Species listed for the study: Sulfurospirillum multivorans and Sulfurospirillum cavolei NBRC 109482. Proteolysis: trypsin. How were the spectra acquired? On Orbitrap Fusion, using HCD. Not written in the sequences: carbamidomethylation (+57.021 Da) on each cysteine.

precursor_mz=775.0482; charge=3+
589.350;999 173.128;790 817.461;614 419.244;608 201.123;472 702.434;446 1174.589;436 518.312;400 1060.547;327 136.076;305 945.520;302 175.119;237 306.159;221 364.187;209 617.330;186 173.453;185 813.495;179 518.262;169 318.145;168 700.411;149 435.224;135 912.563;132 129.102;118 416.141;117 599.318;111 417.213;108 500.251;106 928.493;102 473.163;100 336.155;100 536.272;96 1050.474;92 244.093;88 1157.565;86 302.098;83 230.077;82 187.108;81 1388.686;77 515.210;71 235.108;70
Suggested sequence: TVYATVNGEDVNDQDIAVLMR
Estimated probability: 99%
Close rivals: n/a
Modifications: none | Chemical formula: C98H159N27O36S | Monoisotopic mass: 2322.1162 Da | Share of listed intensity explained: 88% | Bonds covered: 16 of 20 | Source protein: Peptidyl-prolyl cis-trans isomerase ppiD (ppiD, A0AA86AM05) | Protein's organism: Sulfurospirillum multivorans | Measured neutral mass: 2322.123 Da | Termini: one end was not made by the enzyme | Order not fixed by the main ion series: T1-V2, V6-E9
Interpreted peaks: 136.076 Y immonium; 173.128 a2; 175.119 y1; 201.123 b2; 230.077 internal ND; 235.108 internal YA; 244.093 internal DQ; 302.098 internal GED; 306.159 y2; 318.145 internal YAT-H2O; 336.155 internal YAT; 364.187 b3; 416.141 internal NGED; 417.213 b4-H2O; 419.244 y3; 435.224 b4; 473.163 internal NDQD; 518.262 b5-H2O; 518.312 y4; 536.272 b5; 589.350 y5; 617.330 b6-H2O; 702.434 y6; 817.461 y7; 928.493 y8-NH3; 945.520 y8; 1050.474 b10; 1060.547 y9; 1157.565 y10-NH3; 1174.589 y10; 1388.686 y12